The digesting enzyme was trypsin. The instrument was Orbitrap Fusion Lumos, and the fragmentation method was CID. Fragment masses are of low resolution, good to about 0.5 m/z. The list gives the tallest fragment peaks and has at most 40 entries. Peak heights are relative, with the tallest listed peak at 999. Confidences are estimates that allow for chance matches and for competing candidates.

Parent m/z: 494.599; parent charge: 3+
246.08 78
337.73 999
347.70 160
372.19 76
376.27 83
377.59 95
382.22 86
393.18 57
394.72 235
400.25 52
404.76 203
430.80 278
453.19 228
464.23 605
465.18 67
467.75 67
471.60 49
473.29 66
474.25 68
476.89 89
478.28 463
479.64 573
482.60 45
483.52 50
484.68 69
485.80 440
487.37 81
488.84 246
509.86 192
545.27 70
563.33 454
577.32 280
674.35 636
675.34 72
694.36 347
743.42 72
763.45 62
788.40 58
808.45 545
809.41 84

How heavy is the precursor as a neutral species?
Neutral mass = 3 × (m/z − 1.00728) = 1480.775 Da.

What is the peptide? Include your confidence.
[TMT6plex]-VAYMNPIAM[Oxidation]AR
Est. probability: 99%
Close rivals: -

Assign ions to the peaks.
y6++: 337.73
y6: 674.35
y4: 464.23
b5: 808.45
b3: 563.33
b4: 694.36
y5 or y10++: 577.32
prec-H2O+++: 488.84
y7++: 394.72
b6++: 453.19
b5++: 404.76
b7++: 509.86
b4++: 347.70
b2-H2O: 382.22
b5 isotope: 809.41
y2: 246.08
a2: 372.19
y6 isotope: 675.34
y4 isotope: 465.18
y7: 788.40
y3: 393.18
b2: 400.25

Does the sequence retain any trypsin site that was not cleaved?
Missed sites: 0.

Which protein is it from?
Protein FAM133A (FAM133A, Q8N9E0), residues 8 to 18 (shared; other genes: 1).

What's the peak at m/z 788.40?
m/z 788.40 = y7; the last 7 residues (NPIAMAR), charge 1+.

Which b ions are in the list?
b2, b3, b4, b5, b6 and b7.